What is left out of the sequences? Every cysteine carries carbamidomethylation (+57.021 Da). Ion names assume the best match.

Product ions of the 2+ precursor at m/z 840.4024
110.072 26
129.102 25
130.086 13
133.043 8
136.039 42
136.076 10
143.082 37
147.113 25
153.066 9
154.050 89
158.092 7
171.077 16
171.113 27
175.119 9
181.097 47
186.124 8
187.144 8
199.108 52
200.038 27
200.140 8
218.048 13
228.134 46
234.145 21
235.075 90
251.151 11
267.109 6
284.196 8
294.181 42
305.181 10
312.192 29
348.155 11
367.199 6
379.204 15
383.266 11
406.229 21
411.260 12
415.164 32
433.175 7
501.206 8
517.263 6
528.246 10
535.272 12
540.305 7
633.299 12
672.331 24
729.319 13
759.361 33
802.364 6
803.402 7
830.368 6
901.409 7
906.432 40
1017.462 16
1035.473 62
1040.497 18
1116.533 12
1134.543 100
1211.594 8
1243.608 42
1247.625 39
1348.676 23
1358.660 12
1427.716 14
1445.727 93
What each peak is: y(1) (147.113) | y(2) (234.145) | y(3) (305.181) | y(4) (406.229) | y(5) (535.272) | y(6) (672.331) | y(7) (759.361) | y(8) (906.432) | y(9) (1035.473) | y(10) (1134.543) | y(11) (1247.625) | y(12) (1348.676) | y(13) (1445.727) | b(2) (235.075) | b(4) (433.175) | y(1)-H2O (129.102) | y(1)-NH3 (130.086) | y(5)-H2O (517.263) | y(9)-H2O (1017.462) | y(10)-H2O (1116.533) | y(13)-H2O (1427.716) | b(2)-CH4SO (171.077) | b(4)-H2O (415.164) | b(5)-H2O (528.246) | PT-CO internal (171.113) | PT-H2O internal (181.097) | PT internal (199.108) | HE internal (267.109) | PTI-H2O internal (294.181) | PTI internal (312.192) | PTIV internal (411.260) | EFSH internal (501.206) | PTIVE internal (540.305) | Imm-H (110.072)
Best match: SM[Oxidation]PTIVEFSHETASK, confident, 99%
PTMs: oxidation on M2 | Formula: C72H114N18O26S | Monoisotopic mass: 1678.7872 Da | Mass error: +1.8 ppm | Matched intensity: 66% | Bonds covered: 13 of 14 | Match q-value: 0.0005 | Observed mass: 1678.790 Da | Peptide ends: one end was not made by the enzyme

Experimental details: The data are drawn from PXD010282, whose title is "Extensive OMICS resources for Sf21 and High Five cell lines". Organisms in this study: Spodoptera frugiperda and Trichoplusia ni. Experimental condition: strain: Sf21; material: cells; extract: tryptic peptides, high pH reversed-phase prefractionated; method: MaxQuant Andromeda peak list, HCD FTMS. Digested with trypsin. Where isotope peaks gave a fragment's charge, it was converted to its singly charged m/z.